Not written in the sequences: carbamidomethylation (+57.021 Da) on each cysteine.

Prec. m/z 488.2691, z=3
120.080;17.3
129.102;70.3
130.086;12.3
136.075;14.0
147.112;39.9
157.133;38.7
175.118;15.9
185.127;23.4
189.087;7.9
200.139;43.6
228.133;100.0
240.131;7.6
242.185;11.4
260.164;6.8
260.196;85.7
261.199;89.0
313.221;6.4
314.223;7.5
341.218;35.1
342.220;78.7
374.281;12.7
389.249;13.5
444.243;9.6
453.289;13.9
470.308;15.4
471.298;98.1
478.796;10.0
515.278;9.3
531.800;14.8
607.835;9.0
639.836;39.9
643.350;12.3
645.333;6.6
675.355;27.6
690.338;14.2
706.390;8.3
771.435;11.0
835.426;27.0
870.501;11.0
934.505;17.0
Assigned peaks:
y1 +R 175.12
y3 +LT 389.25
y6 +M[+15.9949]AV 706.39
y7 +E 835.43
y8 +V 934.51
y9(2+) +K 531.80
y11(2+) +SE 639.84
y12(2+) +A 675.36
b2 +LA 185.13
y4-H2O 470.31
y7-CH4SO 771.44
y8-CH4SO 870.50
y11-CH4SO(2+) 607.84
a2 157.13
int. SEKV 444.24
Suggested sequence: LASEKVEM[+15.9949]AVLTR, 99%
PTMs: oxidation on M8
Chemical formula: C62H111N17O21S
Monoisotopic mass: 1461.7861 Da
Share of listed intensity explained: 26%
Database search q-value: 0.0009
Source protein: Proteasome subunit alpha type-4 (pas-3, Q9N599)
Location: 203-215
Observed mass: 1461.785 Da
Residues the ladder does not order: S3-E4, M8-V10, L11-T12

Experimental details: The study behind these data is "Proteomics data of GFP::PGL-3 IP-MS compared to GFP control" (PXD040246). The sample originates from Caenorhabditis elegans. Conditions of this sample: material: embryos; treatment: heat stress (26 °C); extract: GFP-Trap immunoprecipitation. The enzyme used for digestion was trypsin. Spectra were recorded on Orbitrap Exploris 480 using HCD fragmentation.